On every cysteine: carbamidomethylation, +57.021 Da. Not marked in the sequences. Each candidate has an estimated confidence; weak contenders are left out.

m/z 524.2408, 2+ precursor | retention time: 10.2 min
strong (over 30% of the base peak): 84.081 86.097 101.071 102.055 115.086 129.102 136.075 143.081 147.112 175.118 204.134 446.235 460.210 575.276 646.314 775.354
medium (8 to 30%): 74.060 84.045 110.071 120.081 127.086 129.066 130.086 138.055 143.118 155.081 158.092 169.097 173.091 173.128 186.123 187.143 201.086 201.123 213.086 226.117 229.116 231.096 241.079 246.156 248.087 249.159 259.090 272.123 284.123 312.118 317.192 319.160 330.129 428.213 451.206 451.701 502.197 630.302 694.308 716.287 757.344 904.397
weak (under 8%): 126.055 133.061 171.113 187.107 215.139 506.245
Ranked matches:
- GAPQM[Oxidation]EVDGK: firm
Modifications: oxidation on M5
Formula: C42H70N12O17S
Calculated mass: 1046.4703 Da
Bonds covered: 6 of 9
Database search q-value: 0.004
Precursor neutral mass: 1046.467 Da
Order taken from the database: G1-A2, M5-V7
Peak labels:
| m/z | ion |
|---|---|
| 129.10 | y1-H2O |
| 460.21 | y8²⁺ |
| 204.13 | y2 |
| 84.08 | imm(K-NH3) |
| 147.11 | y1 |
| 102.06 | imm(E) |
| 101.07 | a2 |
| 319.16 | y3 |
| 428.21 | y8-CH4SO²⁺ |
| 226.12 | b3 |
| 130.09 | y1-NH3 |
| 129.07 | b2 |
| 84.05 | imm(E-H2O) |
| 186.12 | y2-H2O |
| 716.29 | int PQM[Oxidation]EVD |
| 272.12 | int VDG |
| 694.31 | y6 |
| 451.70 | y8-NH3²⁺ |
| 502.20 | int PQM[Oxidation]E |
| 451.21 | y8-H2O²⁺ |
| 187.11 | y2-NH3 |

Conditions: Protein digestion was performed with trypsin. The mass spectrometer used was Q Exactive Plus, with HCD as the fragmentation method.